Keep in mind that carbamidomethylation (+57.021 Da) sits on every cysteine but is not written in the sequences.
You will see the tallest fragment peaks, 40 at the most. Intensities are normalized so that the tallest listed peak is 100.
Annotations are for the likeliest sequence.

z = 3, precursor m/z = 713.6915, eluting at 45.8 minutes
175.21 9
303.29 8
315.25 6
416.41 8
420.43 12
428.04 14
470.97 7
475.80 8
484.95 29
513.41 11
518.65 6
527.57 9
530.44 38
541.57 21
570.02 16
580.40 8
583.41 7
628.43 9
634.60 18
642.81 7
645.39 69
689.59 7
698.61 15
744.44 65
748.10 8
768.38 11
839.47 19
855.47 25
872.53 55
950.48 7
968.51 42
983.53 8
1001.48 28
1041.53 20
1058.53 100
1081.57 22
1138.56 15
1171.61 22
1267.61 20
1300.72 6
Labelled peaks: 175.21 is y(1), 303.29 is y(2), 416.41 is y(3), 645.39 is y(5), 744.44 is y(6), 872.53 is y(7), 1001.48 is y(8), 1058.53 is y(9), 1171.61 is y(10), 1300.72 is y(11), 580.40 is b(5), 768.38 is b(7), 839.47 is b(8), 420.43 is b(8)²⁺, 968.51 is b(9), 484.95 is b(9)²⁺, 1081.57 is b(10), 541.57 is b(10)²⁺, 1138.56 is b(11), 570.02 is b(11)²⁺, 1267.61 is b(12), 634.60 is b(12)²⁺, 698.61 is b(13)²⁺, 748.10 is b(14)²⁺, 513.41 is y(4)-NH3, 855.47 is y(7)-NH3, 1041.53 is y(9)-NH3, 950.48 is b(9)-H2O, 475.80 is b(9)-H2O²⁺, 689.59 is b(13)-H2O²⁺, 628.43 is y(17)³⁺ or y(5)-NH3
Peptide matches:
* KKHADGMAELGEQVDNLQR - 99%
Chemical formula: C88H147N29O31S
Calculated mass: 2138.0539 Da
Error: -0.6 ppm
Precursor neutral mass: 2138.053 Da
Stretches of unproven order: K1-D5, G6-M7, D15-N16

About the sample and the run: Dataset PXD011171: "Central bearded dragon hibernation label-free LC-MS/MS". Sample: Pogona vitticeps. The peptides result from digestion with trypsin. The spectra were recorded on Orbitrap Fusion Lumos. Low-resolution MS/MS; allow 0.5 m/z on fragment masses.